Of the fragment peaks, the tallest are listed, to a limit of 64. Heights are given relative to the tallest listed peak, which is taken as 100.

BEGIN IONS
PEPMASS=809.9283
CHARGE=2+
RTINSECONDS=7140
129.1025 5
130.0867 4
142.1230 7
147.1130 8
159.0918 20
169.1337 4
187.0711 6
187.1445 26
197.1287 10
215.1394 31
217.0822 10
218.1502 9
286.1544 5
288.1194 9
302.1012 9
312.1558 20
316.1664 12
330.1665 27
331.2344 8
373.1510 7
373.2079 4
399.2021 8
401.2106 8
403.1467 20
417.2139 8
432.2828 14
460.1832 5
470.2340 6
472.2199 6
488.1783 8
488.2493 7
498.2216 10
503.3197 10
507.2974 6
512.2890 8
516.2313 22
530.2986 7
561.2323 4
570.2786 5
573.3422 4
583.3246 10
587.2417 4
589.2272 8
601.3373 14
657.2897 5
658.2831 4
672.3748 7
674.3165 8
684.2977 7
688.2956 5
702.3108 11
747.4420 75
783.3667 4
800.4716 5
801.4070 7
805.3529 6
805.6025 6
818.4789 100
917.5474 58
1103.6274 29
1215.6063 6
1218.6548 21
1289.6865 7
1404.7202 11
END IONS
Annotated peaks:
| m/z | ion |
|---|---|
| 129.10 | y1-H2O |
| 130.09 | y1-NH3 |
| 147.11 | y1 |
| 159.09 | imm(W) |
| 187.07 | DA internal |
| 187.14 | a2 |
| 197.13 | b2-H2O |
| 215.14 | b2 |
| 217.08 | TD internal |
| 218.15 | y2 |
| 286.15 | WV internal |
| 288.12 | TDA internal |
| 302.10 | DAD internal |
| 312.16 | b3-H2O |
| 316.17 | APF internal |
| 330.17 | b3 |
| 331.23 | y3 |
| 373.15 | ADW internal |
| 403.15 | TDAD internal |
| 417.21 | PFAT internal |
| 432.28 | y4 |
| 472.22 | ADWV internal |
| 488.18 | DADW internal |
| 498.22 | b5-H2O |
| 503.32 | y5 |
| 516.23 | b5 |
| 530.30 | PFATL internal |
| 601.34 | PFATLA internal |
| 674.32 | a6 |
| 684.30 | b6-H2O |
| 702.31 | b6 |
| 747.44 | y7 |
| 783.37 | b7-H2O |
| 800.47 | y8-H2O |
| 818.48 | y8 |
| 917.55 | y9 |
| 1103.63 | y10 |
| 1218.65 | y11 |
| 1289.69 | y12 |
| 1404.72 | y13 |
Candidate: LTDADWVAPFATLAK [very strong, 99%]
Molecular formula: C76H115N17O22
Monoisotopic mass: 1617.8403 Da
Mass error: +1.1 ppm
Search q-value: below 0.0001
Precursor neutral mass: 1617.842 Da

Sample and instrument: Digest: trypsin. Source instrument: Q Exactive.